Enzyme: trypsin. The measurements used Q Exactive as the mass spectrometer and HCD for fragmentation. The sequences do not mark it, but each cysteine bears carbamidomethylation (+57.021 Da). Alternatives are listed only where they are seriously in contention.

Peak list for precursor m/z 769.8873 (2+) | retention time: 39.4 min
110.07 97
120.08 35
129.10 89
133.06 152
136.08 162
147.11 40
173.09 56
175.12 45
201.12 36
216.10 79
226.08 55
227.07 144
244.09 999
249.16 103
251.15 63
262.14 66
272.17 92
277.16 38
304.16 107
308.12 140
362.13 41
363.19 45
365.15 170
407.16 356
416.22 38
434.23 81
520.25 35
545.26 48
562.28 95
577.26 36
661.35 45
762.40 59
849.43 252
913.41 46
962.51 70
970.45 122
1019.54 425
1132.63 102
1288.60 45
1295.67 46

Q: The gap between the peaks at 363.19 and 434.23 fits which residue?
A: Gap 71.04: alanine (A), residue mass 71.04.

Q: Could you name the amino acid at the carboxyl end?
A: Lysine, symbol K.

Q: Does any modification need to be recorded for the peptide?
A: No modification to report.

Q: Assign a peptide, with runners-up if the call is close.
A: DQYIGISTVQATDK (secure)

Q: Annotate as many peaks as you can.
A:
129.10  y1-H2O
136.08  imm. Y
147.11  y1
173.09  int. AT
201.12  int. IS
216.10  a2
226.08  b2-H2O
227.07  b2-NH3
244.09  b2
249.16  int. YI-CO
262.14  y2
277.16  int. YI
363.19  y3
407.16  b3
416.22  y4-H2O
434.23  y4
520.25  b4
545.26  y5-NH3
562.28  y5
577.26  b5
661.35  y6
762.40  y7
849.43  y8
962.51  y9
1019.54  y10
1132.63  y11
1295.67  y12

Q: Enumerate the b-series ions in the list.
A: b2, b3, b4 and b5.

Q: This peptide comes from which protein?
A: Endo-1,4-beta-xylanase 1 (XYN1, A0A1P8AWH8, Arabidopsis thaliana), residues 324 to 337; number of other genes with the same peptide: 5.

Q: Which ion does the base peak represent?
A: The peak at m/z 244.09 comes from b2, that is, the first 2 residues (DQ), charge 1+.

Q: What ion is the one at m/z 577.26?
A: The peak at m/z 577.26 comes from b5, that is, the first 5 residues (DQYIG), charge 1+.